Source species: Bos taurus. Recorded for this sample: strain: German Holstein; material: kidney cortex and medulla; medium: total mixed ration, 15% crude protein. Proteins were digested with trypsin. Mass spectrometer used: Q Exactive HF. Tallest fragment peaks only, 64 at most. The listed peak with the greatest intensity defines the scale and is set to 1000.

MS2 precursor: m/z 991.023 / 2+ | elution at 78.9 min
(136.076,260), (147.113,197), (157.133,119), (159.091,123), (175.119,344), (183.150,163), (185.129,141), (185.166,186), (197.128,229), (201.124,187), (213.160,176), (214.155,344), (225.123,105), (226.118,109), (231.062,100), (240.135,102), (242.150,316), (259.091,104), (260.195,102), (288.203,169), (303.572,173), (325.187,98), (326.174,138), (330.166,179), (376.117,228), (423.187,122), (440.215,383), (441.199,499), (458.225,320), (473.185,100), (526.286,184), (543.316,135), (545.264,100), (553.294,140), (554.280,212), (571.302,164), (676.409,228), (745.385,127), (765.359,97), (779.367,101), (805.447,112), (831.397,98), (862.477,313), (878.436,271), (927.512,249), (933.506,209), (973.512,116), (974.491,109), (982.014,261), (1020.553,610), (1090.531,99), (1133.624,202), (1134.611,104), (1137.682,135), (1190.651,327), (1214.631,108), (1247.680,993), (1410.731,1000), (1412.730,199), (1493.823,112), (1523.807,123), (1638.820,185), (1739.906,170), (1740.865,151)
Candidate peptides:
* QLTDIYGGLSAGEFQLIR - 0.99
Mods: none
Elemental formula: C89H141N23O28
Monoisotopic mass: 1980.0316 Da
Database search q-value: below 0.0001
From protein: Protein OSCP1 (OSCP1, Q29S00)
Position in protein: 142-159
Organism: Bos taurus
Measured neutral mass: 1980.031 Da
Peak annotations:
y13+: 1410.731
y12+: 1247.680
y9+: 1020.553
b4-NH3+: 441.199
b4-H2O+: 440.215
y1+: 175.119
a2+: 214.155
y11+: 1190.651
b4+: 458.225
b2+: 242.150
y7+: 862.477
precursor-H2O++: 982.014
imm(Y): 136.076
y5+: 676.409
b5-NH3+: 554.280
y8+: 933.506
y10+: 1133.624
int(LS): 201.124
y15+: 1638.820
int(LTD): 330.166
y16+: 1739.906
y2+: 288.203
b5+: 571.302
b5-H2O+: 553.294
b3-NH3+: 326.174
a5+: 543.316
y14+: 1523.807
y6+: 805.447
b2-NH3+: 225.123
b8-NH3+: 831.397
b3-H2O+: 325.187